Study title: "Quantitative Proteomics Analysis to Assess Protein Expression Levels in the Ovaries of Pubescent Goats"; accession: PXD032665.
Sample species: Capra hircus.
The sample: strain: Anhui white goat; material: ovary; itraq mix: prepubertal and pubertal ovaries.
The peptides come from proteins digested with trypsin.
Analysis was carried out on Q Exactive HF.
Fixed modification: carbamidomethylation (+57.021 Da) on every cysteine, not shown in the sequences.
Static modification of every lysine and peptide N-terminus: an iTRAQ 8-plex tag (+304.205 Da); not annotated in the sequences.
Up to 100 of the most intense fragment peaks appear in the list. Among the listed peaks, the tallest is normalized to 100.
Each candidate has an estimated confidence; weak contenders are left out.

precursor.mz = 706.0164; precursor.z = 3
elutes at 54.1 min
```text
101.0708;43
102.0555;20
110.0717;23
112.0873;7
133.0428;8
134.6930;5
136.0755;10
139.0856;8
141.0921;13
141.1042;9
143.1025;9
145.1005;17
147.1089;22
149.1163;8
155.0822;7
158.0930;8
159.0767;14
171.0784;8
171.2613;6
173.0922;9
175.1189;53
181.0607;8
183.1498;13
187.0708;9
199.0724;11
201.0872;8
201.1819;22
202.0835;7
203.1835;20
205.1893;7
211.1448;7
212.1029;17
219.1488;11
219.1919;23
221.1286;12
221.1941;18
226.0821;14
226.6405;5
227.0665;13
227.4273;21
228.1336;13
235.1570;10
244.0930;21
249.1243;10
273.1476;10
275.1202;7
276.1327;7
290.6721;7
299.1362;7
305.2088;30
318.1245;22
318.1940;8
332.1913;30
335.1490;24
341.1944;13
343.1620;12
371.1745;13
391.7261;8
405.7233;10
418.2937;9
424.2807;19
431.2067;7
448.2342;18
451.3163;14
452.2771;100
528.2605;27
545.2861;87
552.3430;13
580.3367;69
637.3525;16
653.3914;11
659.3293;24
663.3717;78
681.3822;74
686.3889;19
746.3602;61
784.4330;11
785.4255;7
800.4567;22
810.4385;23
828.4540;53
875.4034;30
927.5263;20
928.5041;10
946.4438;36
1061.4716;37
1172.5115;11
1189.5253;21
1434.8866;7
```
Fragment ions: y1 = 175.1189; y2 = 335.1490; y3 = 448.2342; y4 = 545.2861; y4²⁺ = 273.1476; y5 = 659.3293; y6 = 746.3602; y7 = 875.4034; y8 = 946.4438; y9 = 1061.4716; y10 = 1189.5253; b1 = 452.2771; b2 = 580.3367; b3 = 681.3822; b4 = 828.4540; b5 = 927.5263; y1-NH3 = 158.0930; y2-NH3 = 318.1245; y3-NH3 = 431.2067; y4-NH3 = 528.2605; y10-NH3 = 1172.5115; b3-H2O = 663.3717; b4-H2O = 810.4385; a1 = 424.2807; a2 = 552.3430; a3 = 653.3914; a4 = 800.4567; int. DA-CO = 159.0767; int. AE-CO = 173.0922; int. PL-CO = 183.1498; int. DA = 187.0708; int. AE = 201.0872; int. SN = 202.0835; int. PL = 211.1448; int. NP = 212.1029; int. TF-CO = 221.1286; int. VQ = 228.1336; int. QD = 244.0930; int. TF = 249.1243; int. SNP = 299.1362; int. VQD = 343.1620; int. PLC = 371.1745; immonium Q = 101.0708; immonium E = 102.0555; immonium R-NH3 = 112.0873; immonium C(cam) = 133.0428
Possible sequences:
1. FQTFVQDAESNPLCR	0.99
Formula: C85[13C]7H142N25[15N]O29S; Theoretical neutral mass: 2115.0362 Da; Precursor neutral mass: 2115.027 Da; Stretches of unproven order: none